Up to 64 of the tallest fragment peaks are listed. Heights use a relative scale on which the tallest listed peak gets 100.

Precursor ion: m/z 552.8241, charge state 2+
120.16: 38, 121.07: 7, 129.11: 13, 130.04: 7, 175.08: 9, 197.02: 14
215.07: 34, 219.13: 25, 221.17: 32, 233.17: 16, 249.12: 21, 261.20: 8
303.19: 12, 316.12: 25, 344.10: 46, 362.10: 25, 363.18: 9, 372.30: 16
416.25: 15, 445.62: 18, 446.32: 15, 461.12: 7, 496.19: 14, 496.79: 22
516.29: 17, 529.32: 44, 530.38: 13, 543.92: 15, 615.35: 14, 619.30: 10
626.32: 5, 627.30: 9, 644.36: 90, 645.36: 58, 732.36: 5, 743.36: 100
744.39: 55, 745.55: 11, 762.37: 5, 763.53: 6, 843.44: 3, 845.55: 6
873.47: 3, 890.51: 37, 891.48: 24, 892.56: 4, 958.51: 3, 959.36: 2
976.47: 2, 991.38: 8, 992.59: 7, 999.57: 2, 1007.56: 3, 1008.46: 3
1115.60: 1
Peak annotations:
mz,ion
303.19,y2
416.25,y3
529.32,y4
644.36,y5
743.36,y6
372.30,y6++
890.51,y7
496.79,y8++
215.07,b2
362.10,b3
461.12,b4
958.51,b8
129.11,y1-H2O
626.32,y5-H2O
627.30,y5-NH3
873.47,y7-NH3
197.02,b2-H2O
344.10,b3-H2O
543.92,p-H2O++
120.16,imm(F)
530.38,y4 13C
744.39,y6 13C
891.48,y7 13C
Putative peptide: [Acetyl]-ATFVDILRK
Certainty: 0.99
PTMs: acetylation on the N-terminus
Calculated monoisotopic mass: 1103.6339 Da
Precursor mass error: -0.2 ppm
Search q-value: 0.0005
From protein: ATP-binding cassette sub-family F member 3 (abcf3.L, Q5XHC9)
Protein positions: 2-10
Residues whose order the peaks leave open: none

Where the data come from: The sample originates from Xenopus laevis. The sample: material: egg extract; extract: biotinylated H3.3 N-terminal tail peptide pull-down, streptavidin beads. Protein digestion was performed with trypsin. MS instrument: Orbitrap Fusion | fragmentation: HCD. Expect fragment mass errors of up to 0.5 m/z.